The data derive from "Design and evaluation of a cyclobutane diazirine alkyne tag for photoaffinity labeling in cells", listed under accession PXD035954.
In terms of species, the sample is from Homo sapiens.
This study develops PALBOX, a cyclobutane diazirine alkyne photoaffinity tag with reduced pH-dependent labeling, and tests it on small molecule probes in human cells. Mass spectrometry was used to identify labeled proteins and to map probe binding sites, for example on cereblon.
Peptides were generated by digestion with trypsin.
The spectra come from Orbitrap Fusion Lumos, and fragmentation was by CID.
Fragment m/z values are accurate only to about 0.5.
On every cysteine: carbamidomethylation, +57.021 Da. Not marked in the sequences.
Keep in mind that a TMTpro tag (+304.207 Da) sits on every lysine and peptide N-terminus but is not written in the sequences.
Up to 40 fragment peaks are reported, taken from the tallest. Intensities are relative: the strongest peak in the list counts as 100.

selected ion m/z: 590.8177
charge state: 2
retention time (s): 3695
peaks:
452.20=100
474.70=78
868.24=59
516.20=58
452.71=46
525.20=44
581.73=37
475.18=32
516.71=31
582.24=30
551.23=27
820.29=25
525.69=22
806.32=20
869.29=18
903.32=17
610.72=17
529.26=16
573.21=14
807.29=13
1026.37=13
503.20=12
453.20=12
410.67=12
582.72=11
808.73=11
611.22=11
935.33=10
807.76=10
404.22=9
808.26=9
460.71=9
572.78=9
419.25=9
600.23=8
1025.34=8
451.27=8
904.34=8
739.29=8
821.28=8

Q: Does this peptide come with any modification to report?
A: No reportable modification.

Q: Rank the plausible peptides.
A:
* SHAGYQTI (confidence 95%)

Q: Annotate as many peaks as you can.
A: 474.70 [b6^2]; 525.20 [b7^2]; 529.26 [b2]; 581.73 [precursor-H2O^2]; 600.23 [b3]; 820.29 [b5]; 821.28 [b5 13C]

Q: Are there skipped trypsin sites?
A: None were missed.

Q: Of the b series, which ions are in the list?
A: b2, b3, b5, b6 and b7.

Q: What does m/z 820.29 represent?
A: That's b5 at m/z 820.29, in other words the first 5 residues (SHAGY), charge 1+.

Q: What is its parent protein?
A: Lysosome-associated membrane glycoprotein 1 (LAMP1, P11279), residues 410 to 417.